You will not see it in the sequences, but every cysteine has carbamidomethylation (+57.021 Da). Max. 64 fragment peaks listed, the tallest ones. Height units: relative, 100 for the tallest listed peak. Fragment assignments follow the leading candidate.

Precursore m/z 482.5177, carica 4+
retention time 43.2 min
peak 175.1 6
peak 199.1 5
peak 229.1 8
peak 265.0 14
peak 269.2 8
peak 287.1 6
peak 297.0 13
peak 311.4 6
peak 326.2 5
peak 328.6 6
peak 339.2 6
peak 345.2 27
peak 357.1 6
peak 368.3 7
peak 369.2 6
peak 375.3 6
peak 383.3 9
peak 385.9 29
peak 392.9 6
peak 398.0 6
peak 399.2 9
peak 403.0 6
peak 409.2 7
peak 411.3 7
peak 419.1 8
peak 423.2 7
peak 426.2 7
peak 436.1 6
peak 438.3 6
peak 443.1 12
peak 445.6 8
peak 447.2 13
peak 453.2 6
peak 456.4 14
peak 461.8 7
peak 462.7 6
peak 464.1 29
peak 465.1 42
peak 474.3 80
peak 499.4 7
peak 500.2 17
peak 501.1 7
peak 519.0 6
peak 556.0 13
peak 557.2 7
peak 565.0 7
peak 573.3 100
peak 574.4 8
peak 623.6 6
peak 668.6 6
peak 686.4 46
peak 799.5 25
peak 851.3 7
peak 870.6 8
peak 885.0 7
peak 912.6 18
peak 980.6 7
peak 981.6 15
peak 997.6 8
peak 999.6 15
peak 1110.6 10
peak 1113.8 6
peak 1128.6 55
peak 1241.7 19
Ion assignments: none
Best candidate: no reliable match
Measured neutral mass: 1926.042 Da

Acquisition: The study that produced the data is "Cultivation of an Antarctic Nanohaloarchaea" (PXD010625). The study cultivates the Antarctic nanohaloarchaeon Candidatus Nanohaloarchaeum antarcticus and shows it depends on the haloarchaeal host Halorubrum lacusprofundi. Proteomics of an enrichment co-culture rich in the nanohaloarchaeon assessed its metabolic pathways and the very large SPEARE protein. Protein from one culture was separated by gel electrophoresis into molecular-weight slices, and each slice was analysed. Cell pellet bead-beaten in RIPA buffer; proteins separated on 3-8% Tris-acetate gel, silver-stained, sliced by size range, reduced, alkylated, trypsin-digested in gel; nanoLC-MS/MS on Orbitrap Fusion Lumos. The sample: run type: fraction series; organism: Candidatus Nanohaloarchaeum antarcticus with Halorubrum lacusprofundi (enrichment co-culture); material: cells (whole cell protein extract); extract: SDS-PAGE gel slice, in-gel trypsin digest; fraction: gel slice 95-175 kDa. Digestion of the proteins employed trypsin. Instrument: Orbitrap Fusion Lumos. Fragments were measured at unit resolution, so match them within 0.5 m/z.